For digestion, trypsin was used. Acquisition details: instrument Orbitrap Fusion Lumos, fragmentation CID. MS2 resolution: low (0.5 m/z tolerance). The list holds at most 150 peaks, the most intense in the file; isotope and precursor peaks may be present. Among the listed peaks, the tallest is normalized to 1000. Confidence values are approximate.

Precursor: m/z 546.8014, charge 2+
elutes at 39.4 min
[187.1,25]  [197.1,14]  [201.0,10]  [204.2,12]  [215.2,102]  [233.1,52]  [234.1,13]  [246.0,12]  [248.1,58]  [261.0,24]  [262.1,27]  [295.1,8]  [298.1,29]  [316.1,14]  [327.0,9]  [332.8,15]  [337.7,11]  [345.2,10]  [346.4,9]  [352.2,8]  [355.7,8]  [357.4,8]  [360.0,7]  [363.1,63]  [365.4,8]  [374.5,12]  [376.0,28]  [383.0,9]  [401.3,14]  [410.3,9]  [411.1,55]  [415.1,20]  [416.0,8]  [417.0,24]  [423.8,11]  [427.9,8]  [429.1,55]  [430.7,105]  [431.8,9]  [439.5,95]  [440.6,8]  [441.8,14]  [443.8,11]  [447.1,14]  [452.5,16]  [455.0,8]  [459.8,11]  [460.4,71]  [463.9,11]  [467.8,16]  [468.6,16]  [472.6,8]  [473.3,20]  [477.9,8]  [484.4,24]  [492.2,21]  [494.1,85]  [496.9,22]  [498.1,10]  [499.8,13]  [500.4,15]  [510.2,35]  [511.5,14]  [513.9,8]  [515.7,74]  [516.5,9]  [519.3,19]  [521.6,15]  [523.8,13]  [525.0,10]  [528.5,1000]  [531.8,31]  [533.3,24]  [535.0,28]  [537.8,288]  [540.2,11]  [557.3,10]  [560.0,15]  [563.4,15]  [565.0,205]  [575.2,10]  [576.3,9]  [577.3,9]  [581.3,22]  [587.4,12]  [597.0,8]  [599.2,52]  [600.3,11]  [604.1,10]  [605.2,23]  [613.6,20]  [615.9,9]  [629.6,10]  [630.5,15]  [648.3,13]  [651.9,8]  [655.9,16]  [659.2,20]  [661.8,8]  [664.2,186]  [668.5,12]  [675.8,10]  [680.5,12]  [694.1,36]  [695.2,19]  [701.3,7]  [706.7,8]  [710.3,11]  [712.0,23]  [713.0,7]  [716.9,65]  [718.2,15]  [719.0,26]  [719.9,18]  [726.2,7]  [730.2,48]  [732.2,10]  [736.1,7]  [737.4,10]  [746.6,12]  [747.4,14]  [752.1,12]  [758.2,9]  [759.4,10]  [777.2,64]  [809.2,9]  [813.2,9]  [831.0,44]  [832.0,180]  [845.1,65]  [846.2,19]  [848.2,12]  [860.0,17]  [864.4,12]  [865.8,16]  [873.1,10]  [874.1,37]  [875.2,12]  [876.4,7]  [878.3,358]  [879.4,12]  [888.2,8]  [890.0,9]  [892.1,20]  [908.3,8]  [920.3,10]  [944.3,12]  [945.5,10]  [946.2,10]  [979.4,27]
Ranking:
1. ITTLVAMDTK [near certain]
Mods: none
Mass error: -1.3 ppm
Intensity explained: 36%
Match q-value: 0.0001
Precursor neutral mass: 1091.588 Da
Order taken from the database: T9-K10
Identified fragments: 248.1 -> y2; 363.1 -> y3; 494.1 -> y4; 565.0 -> y5; 664.2 -> y6; 777.2 -> y7; 878.3 -> y8; 439.5 -> y8++; 979.4 -> y9; 429.1 -> b4; 599.2 -> b6; 730.2 -> b7; 430.7 -> y8-H2O++; 298.1 -> b3-H2O; 411.1 -> b4-H2O; 510.2 -> b5-H2O; 581.3 -> b6-H2O; 537.8 -> p-H2O++; 600.3 -> b6 isotope; 879.4 -> y8 isotope